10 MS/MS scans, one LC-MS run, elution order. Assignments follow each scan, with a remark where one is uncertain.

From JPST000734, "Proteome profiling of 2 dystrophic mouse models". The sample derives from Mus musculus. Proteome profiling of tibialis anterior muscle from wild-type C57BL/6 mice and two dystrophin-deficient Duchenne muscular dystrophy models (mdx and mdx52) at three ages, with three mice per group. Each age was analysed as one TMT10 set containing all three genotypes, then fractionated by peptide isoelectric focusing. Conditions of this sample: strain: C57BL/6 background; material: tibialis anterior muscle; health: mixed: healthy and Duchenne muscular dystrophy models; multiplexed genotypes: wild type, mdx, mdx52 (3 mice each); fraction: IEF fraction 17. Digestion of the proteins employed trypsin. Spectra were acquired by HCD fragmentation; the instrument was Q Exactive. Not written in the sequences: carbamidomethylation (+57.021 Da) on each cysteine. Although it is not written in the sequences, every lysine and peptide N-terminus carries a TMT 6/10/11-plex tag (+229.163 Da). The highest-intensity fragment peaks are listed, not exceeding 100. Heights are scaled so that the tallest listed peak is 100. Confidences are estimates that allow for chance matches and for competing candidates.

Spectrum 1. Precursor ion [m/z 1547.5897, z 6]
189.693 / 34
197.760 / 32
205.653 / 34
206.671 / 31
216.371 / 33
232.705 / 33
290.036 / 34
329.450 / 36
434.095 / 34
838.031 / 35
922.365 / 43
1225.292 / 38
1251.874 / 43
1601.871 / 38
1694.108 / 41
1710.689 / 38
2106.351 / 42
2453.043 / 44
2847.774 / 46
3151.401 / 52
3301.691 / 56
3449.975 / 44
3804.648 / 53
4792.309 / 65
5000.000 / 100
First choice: unknown

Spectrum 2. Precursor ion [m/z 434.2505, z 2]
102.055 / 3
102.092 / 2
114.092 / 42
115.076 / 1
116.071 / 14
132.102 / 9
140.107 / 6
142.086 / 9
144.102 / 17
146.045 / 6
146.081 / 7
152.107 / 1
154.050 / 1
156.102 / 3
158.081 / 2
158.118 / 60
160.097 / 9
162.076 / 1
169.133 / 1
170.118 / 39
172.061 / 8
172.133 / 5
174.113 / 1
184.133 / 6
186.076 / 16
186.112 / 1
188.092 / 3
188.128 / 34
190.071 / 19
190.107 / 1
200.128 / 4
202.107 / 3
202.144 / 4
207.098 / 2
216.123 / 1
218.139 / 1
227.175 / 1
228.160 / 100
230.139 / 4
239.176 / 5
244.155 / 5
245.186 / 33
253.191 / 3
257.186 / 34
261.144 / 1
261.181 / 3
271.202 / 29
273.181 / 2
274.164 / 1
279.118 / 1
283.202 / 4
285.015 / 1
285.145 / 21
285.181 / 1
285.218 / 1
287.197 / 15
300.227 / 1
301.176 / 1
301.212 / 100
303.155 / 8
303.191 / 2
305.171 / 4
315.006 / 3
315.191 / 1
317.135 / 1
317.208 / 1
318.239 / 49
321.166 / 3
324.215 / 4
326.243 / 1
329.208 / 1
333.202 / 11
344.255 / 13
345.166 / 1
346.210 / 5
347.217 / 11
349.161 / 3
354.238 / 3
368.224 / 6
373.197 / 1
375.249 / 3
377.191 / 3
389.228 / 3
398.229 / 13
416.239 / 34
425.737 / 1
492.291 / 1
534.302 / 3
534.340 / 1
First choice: unassigned

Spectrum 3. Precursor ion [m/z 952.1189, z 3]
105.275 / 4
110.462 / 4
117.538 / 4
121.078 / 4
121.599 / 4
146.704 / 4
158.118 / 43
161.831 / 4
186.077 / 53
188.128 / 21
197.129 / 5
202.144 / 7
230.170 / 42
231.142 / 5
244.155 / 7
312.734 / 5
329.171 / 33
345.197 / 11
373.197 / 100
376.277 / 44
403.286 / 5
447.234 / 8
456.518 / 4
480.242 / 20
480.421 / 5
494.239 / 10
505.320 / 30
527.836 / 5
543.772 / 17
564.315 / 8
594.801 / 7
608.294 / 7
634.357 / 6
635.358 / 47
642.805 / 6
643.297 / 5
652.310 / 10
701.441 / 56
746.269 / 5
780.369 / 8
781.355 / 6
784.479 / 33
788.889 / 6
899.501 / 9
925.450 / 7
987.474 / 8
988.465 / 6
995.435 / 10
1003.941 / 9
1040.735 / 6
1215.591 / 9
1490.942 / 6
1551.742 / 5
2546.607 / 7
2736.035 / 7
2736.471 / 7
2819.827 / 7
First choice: DRNENEVESTSSANEDM[+15.9949]PVEK, 90%
From protein: Retinoic acid receptor RXR-alpha (Rxra, P28700)
Organism: Mus musculus
Peaks accounted for:
230.170: intact tag
244.155: y2-18(2+)
345.197: b1
376.277: y1
494.239: b6(2+)
505.320: y2
543.772: b7(2+)
608.294: b8(2+)
642.805: b9-18(2+)
643.297: b9-17(2+)
701.441: y4
780.369: b12-18(2+)
784.479: y5-64
899.501: y6-64
987.474: b6
995.435: b16-17(2+)
1003.941: b16(2+)
1215.591: b8

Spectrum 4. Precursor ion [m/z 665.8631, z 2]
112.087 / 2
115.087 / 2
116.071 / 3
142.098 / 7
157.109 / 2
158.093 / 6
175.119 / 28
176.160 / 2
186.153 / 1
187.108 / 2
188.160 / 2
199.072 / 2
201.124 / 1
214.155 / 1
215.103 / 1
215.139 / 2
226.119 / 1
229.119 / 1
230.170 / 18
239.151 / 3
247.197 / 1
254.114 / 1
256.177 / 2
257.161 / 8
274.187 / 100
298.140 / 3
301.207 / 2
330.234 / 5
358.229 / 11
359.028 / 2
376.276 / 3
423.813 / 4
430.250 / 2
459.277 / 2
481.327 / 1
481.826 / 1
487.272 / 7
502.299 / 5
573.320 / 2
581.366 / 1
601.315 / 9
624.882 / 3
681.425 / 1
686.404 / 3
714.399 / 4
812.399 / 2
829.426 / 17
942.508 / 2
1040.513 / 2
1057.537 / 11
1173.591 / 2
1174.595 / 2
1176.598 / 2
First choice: QENLDIDVR, 99%
From protein: N6-Methyl-AMP deaminase (Mapda, Q80SY6)
Organism: Mus musculus
Peaks accounted for:
112.087: Imm-R-17
157.109: y1-18
158.093: y1-17
175.119: y1
187.108: int. DV-28
201.124: int. LD-28
215.103: int. DV
229.119: int. LD
230.170: intact tag
256.177: y2-18
257.161: y2-17
274.187: y2
330.234: a1
358.229: b1
459.277: a2
487.272: b2
502.299: y4
573.320: a3
601.315: b3
686.404: a4
714.399: b4
812.399: b5-17
829.426: b5
942.508: b6
1040.513: b7-17
1057.537: b7

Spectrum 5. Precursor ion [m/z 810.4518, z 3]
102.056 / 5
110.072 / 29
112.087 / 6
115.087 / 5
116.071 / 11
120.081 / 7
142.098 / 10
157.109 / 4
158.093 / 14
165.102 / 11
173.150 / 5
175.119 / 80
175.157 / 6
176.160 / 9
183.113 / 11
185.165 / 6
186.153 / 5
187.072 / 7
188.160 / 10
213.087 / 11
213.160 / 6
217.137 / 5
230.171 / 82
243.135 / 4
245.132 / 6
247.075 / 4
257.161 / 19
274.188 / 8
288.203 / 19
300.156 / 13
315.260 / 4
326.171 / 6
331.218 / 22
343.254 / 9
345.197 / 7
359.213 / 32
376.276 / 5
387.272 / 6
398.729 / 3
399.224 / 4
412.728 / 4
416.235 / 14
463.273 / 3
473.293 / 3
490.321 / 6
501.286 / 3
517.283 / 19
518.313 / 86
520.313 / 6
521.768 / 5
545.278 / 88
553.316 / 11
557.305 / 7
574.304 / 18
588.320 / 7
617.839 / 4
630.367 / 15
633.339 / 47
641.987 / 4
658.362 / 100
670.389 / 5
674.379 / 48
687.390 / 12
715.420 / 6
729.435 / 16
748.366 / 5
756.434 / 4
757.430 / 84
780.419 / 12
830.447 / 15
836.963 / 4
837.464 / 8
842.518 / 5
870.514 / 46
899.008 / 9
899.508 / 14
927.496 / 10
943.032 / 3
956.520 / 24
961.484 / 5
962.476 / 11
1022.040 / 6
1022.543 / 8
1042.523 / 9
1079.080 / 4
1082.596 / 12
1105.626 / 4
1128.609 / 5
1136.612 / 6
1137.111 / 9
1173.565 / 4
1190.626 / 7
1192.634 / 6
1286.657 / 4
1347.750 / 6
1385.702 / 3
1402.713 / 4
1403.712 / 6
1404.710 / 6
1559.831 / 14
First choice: EGELVLPDLEKDDMIVR, 99%
From protein: LIM domain only 7 (Lmo7, A0AAQ4VMW3)
Organism: Mus musculus
Peaks accounted for:
102.056: Imm-E
112.087: Imm-R-17
157.109: y1-18
158.093: y1-17
175.119: y1
185.165: int. LV-28
187.072: int. GE
213.087: int. PD
213.160: int. LV
217.137: int. MI-28
230.171: intact tag
243.135: int. EL
245.132: int. MI
247.075: int. DM
257.161: y2-17
274.188: y2
300.156: int. GEL
326.171: int. LPD
331.218: a1
359.213: b1
387.272: y3
399.224: int. GELV
416.235: b2
473.293: int. KD
501.286: y4-17
517.283: a3
518.313: y4
545.278: b3
553.316: y7(2+)
588.320: int. KDD
617.839: y8(2+)
630.367: a4
633.339: y5
658.362: b4
674.379: y9(2+)
715.420: int. DLEK
729.435: a5
748.366: y6
757.430: b5
780.419: y11(2+)
836.963: y12(2+)
837.464: y12(2+) M+1
842.518: a6
870.514: b6
899.008: b12(2+)
899.508: b12(2+) M+1
927.496: int. PDLEKD
943.032: y14(2+)
956.520: b13(2+)
1022.040: b14(2+)
1022.543: b14(2+) M+1
1082.596: b8
1105.626: y7
1347.750: y9
1559.831: y11

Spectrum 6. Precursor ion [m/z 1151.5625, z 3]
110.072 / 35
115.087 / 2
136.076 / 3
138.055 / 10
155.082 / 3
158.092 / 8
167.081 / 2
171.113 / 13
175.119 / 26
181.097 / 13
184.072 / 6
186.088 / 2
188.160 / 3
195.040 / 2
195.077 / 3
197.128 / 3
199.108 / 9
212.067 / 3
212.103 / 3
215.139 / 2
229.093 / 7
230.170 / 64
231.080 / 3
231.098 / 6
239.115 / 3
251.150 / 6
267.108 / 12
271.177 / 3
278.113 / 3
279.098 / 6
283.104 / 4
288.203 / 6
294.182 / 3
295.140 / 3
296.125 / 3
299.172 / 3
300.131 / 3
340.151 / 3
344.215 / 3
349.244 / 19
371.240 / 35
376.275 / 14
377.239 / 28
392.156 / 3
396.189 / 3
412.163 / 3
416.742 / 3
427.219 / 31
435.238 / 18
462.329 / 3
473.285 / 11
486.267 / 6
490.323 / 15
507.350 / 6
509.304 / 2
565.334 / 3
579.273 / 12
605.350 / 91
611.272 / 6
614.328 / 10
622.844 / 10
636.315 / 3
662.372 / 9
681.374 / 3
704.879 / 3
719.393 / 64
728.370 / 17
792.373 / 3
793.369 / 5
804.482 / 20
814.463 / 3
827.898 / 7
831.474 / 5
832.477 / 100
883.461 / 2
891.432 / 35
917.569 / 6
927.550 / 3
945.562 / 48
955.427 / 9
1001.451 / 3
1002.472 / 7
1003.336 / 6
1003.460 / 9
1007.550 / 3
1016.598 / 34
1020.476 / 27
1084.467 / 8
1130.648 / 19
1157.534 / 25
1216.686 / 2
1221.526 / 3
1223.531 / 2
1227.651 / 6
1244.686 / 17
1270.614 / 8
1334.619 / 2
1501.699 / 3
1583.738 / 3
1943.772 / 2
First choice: FLDGGLLANNPTLDAM[+15.9949]TEIHEYNQDM[+15.9949]IR, 99%
From protein: 85/88 kDa calcium-independent phospholipase A2 (Pla2g6, P97819)
Organism: Mus musculus
Peaks accounted for:
110.072: Imm-H
136.076: Imm-Y
158.092: y1-17
171.113: int. GL
175.119: y1
181.097: int. PT-18
186.088: int. AN
197.128: int. TL-18
199.108: int. PT
212.103: int. NP
215.139: int. TL
229.093: int. NN
230.170: intact tag
231.098: int. TE
239.115: int. HE-28
251.150: int. IH
267.108: int. HE
271.177: y2-17
278.113: int. YN
288.203: y2
299.172: int. LAN
300.131: int. ANN
349.244: a1
371.240: y3-64
377.239: b1
427.219: int. PTLD
435.238: y3
462.329: a2
486.267: y4-64
490.323: b2
579.273: y9-64(2+)
605.350: b3
611.272: y9(2+)
614.328: y5-64
662.372: b4
719.393: b5
728.370: y6-64
792.373: y6
804.482: a6
814.463: b6-18
832.477: b6
891.432: y7-64
917.569: a7
927.550: b7-18
945.562: b7
955.427: y7
1016.598: b8
1020.476: y8-64
1084.467: y8
1130.648: b9
1157.534: y9-64
1216.686: a10
1221.526: y9
1227.651: b10-17
1244.686: b10
1270.614: y10-64
1334.619: y10

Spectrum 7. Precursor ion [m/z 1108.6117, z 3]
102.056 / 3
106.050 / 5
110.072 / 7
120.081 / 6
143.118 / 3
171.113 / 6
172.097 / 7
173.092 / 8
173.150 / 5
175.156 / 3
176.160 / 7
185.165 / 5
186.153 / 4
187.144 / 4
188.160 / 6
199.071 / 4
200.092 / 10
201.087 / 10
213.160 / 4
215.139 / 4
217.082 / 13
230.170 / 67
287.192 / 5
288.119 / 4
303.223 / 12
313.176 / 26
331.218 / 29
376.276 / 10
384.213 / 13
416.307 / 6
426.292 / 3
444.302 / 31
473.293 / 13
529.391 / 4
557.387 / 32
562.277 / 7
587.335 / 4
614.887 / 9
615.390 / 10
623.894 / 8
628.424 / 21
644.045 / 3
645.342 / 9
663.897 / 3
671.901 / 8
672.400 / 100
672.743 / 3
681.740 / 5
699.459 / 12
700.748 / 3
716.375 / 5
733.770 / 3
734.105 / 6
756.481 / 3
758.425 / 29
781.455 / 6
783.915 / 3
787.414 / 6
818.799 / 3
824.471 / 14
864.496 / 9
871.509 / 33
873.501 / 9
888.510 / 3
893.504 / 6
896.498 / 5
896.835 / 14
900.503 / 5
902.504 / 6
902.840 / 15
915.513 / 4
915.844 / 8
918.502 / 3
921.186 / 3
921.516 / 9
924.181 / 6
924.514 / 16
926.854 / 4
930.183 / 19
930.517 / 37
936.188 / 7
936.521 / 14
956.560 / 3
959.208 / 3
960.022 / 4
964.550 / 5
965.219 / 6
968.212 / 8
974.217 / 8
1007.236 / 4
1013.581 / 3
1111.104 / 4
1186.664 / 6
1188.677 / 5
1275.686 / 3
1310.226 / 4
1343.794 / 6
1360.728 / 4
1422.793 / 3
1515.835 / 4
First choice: no peptide assigned

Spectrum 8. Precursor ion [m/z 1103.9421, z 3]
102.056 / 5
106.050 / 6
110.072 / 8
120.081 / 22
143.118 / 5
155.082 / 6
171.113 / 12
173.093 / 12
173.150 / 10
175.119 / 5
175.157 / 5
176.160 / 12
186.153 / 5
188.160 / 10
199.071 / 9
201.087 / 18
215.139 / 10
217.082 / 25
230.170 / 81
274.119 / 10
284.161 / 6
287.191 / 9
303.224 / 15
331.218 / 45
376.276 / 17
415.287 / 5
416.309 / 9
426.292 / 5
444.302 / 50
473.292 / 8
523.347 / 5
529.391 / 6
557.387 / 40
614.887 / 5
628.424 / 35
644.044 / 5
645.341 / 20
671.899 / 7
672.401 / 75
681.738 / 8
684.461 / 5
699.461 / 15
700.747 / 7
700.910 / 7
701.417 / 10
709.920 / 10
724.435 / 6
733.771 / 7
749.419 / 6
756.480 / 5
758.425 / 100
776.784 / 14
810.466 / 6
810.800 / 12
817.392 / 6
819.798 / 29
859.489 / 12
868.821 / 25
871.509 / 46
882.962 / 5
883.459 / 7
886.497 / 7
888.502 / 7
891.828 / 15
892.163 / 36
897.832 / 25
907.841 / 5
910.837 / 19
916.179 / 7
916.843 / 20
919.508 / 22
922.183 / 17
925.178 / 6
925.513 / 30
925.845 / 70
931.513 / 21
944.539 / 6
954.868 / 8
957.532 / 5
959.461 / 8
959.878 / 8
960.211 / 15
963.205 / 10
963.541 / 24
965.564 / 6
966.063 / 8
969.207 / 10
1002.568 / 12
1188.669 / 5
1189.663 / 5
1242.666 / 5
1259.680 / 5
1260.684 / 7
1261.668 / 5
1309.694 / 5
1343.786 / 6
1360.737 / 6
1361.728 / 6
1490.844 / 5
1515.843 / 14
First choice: TLLAAGDKDGDGKIGVEEFSTLVAES, 99%
From protein: Parvalbumin alpha (Pvalb, P32848)
Organism: Mus musculus
Peaks accounted for:
102.056: Imm-E
106.050: y1
120.081: Imm-F
217.082: y2-18
230.170: intact tag
303.224: a1
331.218: b1
416.309: a2
426.292: b2-18
444.302: b2
529.391: a3
557.387: b3
614.887: b8(2+)
628.424: b4
645.341: int. GDKD
672.401: b9(2+)
699.461: b5
700.910: b10(2+)
701.417: b10(2+) M+1
749.419: b11-18(2+)
756.480: b6
758.425: b11(2+)
871.509: b7
965.564: b13(2+)
966.063: b13(2+) M+1
1343.786: b9
1515.843: b11

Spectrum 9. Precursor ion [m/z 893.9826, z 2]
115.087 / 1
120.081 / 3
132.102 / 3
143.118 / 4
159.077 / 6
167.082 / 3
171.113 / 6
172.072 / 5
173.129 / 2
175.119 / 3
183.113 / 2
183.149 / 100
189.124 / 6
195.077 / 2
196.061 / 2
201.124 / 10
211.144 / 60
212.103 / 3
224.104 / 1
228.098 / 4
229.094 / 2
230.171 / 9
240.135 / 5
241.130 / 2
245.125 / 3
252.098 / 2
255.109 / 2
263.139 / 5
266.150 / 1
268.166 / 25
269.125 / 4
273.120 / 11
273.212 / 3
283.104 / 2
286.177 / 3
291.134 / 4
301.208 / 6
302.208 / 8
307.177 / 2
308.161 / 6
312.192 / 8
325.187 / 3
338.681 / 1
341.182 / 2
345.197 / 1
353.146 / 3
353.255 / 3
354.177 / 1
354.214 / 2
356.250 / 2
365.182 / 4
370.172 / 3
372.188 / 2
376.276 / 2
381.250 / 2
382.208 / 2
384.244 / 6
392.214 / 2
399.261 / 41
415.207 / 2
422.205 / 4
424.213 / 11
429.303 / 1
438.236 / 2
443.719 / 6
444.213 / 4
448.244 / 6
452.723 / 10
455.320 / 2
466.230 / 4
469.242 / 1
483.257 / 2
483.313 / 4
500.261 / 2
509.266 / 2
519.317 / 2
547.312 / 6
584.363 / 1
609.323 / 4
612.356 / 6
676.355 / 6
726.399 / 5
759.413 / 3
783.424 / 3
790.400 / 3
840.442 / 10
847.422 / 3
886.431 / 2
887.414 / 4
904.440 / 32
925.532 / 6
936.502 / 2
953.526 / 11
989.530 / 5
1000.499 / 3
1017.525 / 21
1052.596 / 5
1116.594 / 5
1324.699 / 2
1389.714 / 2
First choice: AM[+15.9949]VENGGLVTGNPLGI, 99%
From protein: Very long-chain specific acyl-CoA dehydrogenase, mitochondrial (Acadvl, P50544)
Organism: Mus musculus
Peaks accounted for:
132.102: y1
171.113: y2-18
189.124: y2
229.094: int. NGG
230.171: intact tag
255.109: int. TGN-18
268.166: int. PLG
269.125: int. GNP
273.120: int. TGN
273.212: a1
301.208: b1
302.208: y3
325.187: int. NPL
370.172: int. TGNP
372.188: int. VTGN
381.250: y4-18
382.208: int. GNPL
384.244: b2-64
399.261: y4
448.244: b2
483.313: b3-64
519.317: a3
547.312: b3
612.356: b4-64
676.355: b4
726.399: b5-64
783.424: b6-64
790.400: b5
840.442: b7-64
847.422: b6
886.431: b7-18
887.414: b7-17
904.440: b7
953.526: b8-64
989.530: a8
1000.499: b8-17
1017.525: b8
1052.596: b9-64
1116.594: b9
1324.699: b12-64

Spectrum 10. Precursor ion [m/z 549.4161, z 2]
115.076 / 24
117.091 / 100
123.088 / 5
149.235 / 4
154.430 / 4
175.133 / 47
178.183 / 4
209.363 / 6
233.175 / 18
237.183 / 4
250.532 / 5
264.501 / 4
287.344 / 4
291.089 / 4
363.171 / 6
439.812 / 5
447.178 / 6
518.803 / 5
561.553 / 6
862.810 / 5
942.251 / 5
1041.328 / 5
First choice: no peptide assigned